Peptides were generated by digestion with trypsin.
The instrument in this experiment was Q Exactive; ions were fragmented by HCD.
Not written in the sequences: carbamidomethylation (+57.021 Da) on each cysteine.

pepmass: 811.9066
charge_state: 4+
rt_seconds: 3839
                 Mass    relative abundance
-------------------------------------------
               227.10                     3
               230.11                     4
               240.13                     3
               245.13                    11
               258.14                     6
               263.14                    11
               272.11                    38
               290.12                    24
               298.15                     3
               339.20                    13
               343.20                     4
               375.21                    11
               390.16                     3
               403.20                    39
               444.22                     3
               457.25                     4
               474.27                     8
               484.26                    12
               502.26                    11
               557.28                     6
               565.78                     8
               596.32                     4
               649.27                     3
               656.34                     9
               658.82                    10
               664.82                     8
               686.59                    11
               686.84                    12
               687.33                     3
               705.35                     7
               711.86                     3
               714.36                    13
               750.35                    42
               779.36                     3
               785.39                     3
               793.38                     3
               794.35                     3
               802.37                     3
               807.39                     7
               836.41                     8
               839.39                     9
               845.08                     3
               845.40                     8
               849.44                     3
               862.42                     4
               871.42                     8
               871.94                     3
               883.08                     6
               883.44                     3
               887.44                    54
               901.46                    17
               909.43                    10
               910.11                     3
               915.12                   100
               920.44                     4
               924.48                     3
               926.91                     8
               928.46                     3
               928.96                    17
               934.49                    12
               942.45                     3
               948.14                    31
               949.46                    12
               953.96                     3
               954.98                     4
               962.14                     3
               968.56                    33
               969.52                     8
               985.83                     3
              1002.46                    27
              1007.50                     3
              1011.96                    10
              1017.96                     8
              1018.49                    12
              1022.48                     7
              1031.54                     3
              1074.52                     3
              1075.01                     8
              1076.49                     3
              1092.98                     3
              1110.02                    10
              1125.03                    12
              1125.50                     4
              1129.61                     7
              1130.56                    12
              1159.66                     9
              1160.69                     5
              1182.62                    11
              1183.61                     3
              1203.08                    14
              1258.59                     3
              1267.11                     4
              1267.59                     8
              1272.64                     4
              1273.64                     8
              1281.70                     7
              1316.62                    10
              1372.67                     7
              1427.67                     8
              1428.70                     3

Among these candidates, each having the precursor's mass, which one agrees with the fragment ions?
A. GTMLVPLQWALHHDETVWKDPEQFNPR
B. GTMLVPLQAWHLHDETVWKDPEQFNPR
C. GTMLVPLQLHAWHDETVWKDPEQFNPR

Choice A, GTMLVPLQWALHHDETVWKDPEQFNPR. Matches among the b and y ions: 20 for A, 18 for B and 17 for C.

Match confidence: 0.99
Labelled peaks: 915.12 is y22+++, 887.44 is y7+, 403.20 is b4+, 272.11 is b3-H2O+, 948.14 is y23+++, 1002.46 is y8+, 290.12 is b3+, 1203.08 is y19++, 339.20 is int PLQ, 1130.56 is y9+, 484.26 is b5-H2O+, 949.46 is y15++, 375.21 is a4+, 245.13 is int ML, 502.26 is b5+, 1110.02 is y18++, 1316.62 is y10+, 658.82 is y10++, 565.78 is y9++, 474.27 is a5+, 1017.96 is y16++, 807.39 is parent-H2O++++, 596.32 is int PLQWA, 1267.11 is y20++, 1074.52 is y17++, 227.10 is int PE, 845.08 is y20+++, 1258.59 is y20-NH3++, 444.22 is y7++, 985.83 is y24+++